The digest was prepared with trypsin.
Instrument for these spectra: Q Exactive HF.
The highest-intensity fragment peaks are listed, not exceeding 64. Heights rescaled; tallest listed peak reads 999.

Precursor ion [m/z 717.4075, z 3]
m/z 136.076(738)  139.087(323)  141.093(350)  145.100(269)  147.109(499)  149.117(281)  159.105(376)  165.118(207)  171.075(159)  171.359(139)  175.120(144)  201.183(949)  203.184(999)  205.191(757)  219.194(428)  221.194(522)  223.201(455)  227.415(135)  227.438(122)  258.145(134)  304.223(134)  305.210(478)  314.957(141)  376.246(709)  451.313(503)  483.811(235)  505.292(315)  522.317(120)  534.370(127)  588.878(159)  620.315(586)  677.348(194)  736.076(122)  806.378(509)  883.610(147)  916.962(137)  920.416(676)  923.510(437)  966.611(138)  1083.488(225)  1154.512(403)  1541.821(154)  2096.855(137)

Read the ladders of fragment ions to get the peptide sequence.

Since the precursor at m/z 717.4075 has charge 3+, its neutral mass is 2149.201 Da.

The b series is read from the N-terminus and starts from a proton (1.007):
b1 376.246: +375.239 = A with the terminal +304.21
b2 505.292: +129.046 = E
b3 620.315: +115.023 = D
b4 677.348: +57.033 = G
b5 806.378: +129.030 = E
b6 920.416: +114.038 = N
b7 1083.488: +163.072 = Y
b8 1154.512: +71.024 = A
From the last b ion to the whole peptide (MH+ - H2O): 977.69 = a gap that this step does not resolve

What the steps support is [iTRAQ8plex]-AEDGENYA[977.69]; they leave the rest open.

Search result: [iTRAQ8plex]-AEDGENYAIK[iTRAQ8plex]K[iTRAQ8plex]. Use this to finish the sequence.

The gap of 977.69 is IK[iTRAQ8plex]K[iTRAQ8plex], calculated 977.685.
Total: 2149.215 Da calculated, 2149.201 Da from the precursor.

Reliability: firm
Peak identities: Y immonium at 136.076, intact tag at 305.210, b1+ at 376.246, y1+ at 451.313, b2+ at 505.292, y4++ at 534.370, b3+ at 620.315, b4+ at 677.348, b5+ at 806.378, y2+ at 883.610, b6+ at 920.416, b7+ at 1083.488, b8+ at 1154.512